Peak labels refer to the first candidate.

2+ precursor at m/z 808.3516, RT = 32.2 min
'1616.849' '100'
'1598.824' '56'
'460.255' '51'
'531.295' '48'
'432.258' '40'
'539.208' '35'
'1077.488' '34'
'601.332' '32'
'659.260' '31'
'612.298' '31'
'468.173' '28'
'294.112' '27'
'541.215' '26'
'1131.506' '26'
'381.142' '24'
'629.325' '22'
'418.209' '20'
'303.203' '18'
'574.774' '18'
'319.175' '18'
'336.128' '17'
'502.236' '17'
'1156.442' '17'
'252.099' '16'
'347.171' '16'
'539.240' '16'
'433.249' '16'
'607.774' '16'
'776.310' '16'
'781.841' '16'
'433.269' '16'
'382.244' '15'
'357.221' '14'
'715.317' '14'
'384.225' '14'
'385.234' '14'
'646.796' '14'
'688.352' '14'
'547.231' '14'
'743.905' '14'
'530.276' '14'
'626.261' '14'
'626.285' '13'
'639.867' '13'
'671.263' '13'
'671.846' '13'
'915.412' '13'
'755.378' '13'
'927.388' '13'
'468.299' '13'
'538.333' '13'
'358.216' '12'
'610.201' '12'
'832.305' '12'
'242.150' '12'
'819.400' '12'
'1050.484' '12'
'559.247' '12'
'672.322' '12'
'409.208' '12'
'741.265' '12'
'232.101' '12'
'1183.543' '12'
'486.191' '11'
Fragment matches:
ion	m/z
y3	294.11
y4	381.14
y5	468.17
y6	539.21
y12	1156.44
b4	347.17
b5	460.26
b6	531.30
b9	819.40
b11	1077.49
b12-NH3	1131.51
a4	319.18
a5	432.26
What it could be:
1. GAAFLASNSEEASSSGM [99%]
Formula: C65H102N18O28S | Monoisotopic mass: 1614.6832 Da | Precursor mass error: +3.4 ppm | Bonds covered: 8 of 16 | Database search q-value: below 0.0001 | From protein: ADP/GDP-polyphosphate phosphotransferase (BruAb1_0323, Q57F61) | Position in protein: 303-319 | Organism: Brucella abortus | Neutral mass: 1614.689 Da | Order taken from the database: G1-F4, S7-S9, S15-M17

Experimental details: Sample origin: Brucella abortus. Experimental condition: material: cell lysate; extract: Strep-tag affinity pull-down of MpcA (MagStrep XT beads). Enzyme: trypsin. Acquired on timsTOF Pro.